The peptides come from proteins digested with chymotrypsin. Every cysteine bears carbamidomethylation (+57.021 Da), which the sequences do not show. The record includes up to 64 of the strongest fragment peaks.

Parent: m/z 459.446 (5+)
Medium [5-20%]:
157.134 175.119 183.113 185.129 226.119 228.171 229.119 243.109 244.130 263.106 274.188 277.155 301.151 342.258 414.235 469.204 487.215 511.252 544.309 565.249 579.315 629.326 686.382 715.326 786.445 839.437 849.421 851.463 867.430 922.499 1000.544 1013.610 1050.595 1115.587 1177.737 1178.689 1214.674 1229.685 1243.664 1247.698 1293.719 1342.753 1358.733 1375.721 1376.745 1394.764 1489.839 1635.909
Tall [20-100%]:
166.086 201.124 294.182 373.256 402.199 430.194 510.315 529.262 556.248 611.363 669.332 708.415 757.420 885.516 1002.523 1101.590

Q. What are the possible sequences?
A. {"DLKN(deam)GEGALTDKKASGKADVKF": "95%"}

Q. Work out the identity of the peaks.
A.
a2: 201.124
y1: 166.086
y2: 294.182
b5: 529.262
int(KN(deam)GE): 430.194
y13: 1394.764
b7: 715.326
y13-H2O: 1376.745
y9: 922.499
y12: 1293.719
y5: 579.315
b2: 229.119
y14-H2O: 1489.839
int(LKN(deam)G): 414.235
y10: 1050.595
y16: 1635.909
y11: 1178.689
b5-H2O: 511.252
y8: 851.463
int(KN(deam)G): 301.151
y2-NH3: 277.155

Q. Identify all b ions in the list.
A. b2, b5 and b7.

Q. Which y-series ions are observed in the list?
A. y1, y2, y5, y8, y9, y10, y11, y12, y13 and y16.

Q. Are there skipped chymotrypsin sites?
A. Cleavage did not occur after L2 and L9; the total is 2.

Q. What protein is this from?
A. Hydroxysteroid dehydrogenase-like protein 2 (dhs-6, Q09979), residues 347 to 368.